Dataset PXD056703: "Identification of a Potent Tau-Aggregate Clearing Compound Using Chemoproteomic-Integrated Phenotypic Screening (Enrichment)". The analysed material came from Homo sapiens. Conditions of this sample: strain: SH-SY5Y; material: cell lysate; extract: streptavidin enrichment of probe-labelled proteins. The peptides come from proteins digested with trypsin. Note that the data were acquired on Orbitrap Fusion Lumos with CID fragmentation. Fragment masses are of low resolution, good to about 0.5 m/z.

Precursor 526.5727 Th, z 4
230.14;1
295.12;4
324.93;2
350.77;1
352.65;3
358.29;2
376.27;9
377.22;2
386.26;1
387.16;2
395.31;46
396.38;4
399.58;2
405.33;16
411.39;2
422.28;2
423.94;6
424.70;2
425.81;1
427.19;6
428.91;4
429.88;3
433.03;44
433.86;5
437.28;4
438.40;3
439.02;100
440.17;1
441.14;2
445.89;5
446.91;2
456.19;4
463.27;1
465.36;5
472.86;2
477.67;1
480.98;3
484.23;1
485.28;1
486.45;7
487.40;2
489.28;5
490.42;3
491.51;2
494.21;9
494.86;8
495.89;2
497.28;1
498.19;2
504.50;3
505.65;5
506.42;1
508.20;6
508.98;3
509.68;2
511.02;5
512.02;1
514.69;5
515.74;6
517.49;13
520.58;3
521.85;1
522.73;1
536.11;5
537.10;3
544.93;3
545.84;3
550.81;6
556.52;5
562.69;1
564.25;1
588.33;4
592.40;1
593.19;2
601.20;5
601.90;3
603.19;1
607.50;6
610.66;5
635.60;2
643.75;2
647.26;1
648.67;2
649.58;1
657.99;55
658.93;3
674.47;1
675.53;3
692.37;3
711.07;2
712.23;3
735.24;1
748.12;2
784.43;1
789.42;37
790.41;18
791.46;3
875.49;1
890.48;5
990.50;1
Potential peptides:
- K[TMT6plex]K[TMT6plex]QEQLTPGVVYVR - likely, 75%
- [TMT6plex]-KK[TMT6plex]QEQLTPGVVYVR - unlikely, 20%
Same sequence; the site is what is uncertain.
Taxon: Homo sapiens
Matched peaks for the leading candidate: y3 = 437.28, y6 = 692.37, y7 = 789.42, y7^2 = 395.31, y8 = 890.48, y8^2 = 445.89, b7^2 = 657.99, b7^3 = 439.02, y9-NH3^2 = 494.21, b10-H2O^3 = 517.49, y7 isotope = 790.41